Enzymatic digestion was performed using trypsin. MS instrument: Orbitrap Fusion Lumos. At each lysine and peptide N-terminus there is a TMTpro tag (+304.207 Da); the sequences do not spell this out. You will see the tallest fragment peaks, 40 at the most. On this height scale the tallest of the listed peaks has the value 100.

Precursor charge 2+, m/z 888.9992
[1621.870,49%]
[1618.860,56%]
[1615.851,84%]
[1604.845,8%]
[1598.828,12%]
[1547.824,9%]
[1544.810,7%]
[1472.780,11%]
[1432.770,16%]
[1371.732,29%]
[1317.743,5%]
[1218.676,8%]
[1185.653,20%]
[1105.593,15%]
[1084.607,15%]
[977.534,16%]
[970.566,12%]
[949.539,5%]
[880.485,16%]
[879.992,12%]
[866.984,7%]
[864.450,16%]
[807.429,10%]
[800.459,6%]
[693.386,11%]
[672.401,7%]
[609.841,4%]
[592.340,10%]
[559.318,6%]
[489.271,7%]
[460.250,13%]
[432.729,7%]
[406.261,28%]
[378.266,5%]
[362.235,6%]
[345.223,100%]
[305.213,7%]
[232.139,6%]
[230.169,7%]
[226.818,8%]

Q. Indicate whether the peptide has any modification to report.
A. Modifications to report: none.

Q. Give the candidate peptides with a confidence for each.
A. TWTNGLQLVDLGR
Match probability: 99%

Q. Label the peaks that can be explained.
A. y3 (345.223), y12 (1371.732), b1 (406.261), y11 (1185.653), b6 (977.534), b10 (1432.770), b5 (864.450), prec-NH3++ (880.485), b7 (1105.593), y10 (1084.607), y4 (460.250), y9 (970.566), prec-H2O++ (879.992), b3 (693.386), b4 (807.429), b2 (592.340), b8 (1218.676), y6 (672.401), tag ion (305.213), y7 (800.459), y5 (559.318), y2 (232.139), b9 (1317.743), a6 (949.539), a1 (378.266)

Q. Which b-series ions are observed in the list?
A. b1, b2, b3, b4, b5, b6, b7, b8, b9 and b10.

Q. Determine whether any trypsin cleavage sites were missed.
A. No, none.

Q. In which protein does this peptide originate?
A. PLD phosphodiesterase domain-containing protein (Bd1257, Q6MNJ6), residues 246 to 258.

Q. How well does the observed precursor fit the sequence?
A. Computed m/z 889.0000, giving -0.9 ppm error.